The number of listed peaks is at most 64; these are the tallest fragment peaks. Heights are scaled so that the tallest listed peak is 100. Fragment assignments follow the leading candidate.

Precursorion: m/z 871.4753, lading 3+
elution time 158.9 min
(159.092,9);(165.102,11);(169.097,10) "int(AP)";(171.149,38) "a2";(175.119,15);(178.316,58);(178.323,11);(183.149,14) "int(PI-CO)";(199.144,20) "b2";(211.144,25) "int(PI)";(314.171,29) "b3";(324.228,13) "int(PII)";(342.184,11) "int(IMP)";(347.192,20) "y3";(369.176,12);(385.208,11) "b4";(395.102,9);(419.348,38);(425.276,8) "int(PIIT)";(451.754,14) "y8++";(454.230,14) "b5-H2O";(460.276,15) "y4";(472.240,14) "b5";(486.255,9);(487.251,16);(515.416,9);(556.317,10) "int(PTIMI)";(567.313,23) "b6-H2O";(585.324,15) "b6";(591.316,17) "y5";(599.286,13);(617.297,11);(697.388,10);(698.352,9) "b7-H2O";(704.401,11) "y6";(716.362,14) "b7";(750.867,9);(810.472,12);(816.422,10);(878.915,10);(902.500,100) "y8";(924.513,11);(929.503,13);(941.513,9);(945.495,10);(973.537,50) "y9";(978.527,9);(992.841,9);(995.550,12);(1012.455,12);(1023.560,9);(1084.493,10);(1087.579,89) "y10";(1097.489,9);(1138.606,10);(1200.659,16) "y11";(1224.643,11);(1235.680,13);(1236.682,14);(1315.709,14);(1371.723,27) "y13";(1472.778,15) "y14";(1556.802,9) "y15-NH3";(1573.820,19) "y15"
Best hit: VVDASIMPIITTGNLNAPTIMIAEK, probability 0.75; else VVDASIMPLITTGNLNAPTIMIAEK, probability 0.25
The sequence fits with Ile and with Leu.
Observed mass: 2611.404 Da

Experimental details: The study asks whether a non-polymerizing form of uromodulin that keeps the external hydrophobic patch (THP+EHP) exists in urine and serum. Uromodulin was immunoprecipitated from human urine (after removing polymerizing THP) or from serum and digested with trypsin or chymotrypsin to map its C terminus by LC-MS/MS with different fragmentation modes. Recorded for this sample: organism: Homo sapiens; method: Orbitrap Fusion Lumos, trypsin digest, EThcD. Proteolysis: trypsin. The method of fragmentation was HCD.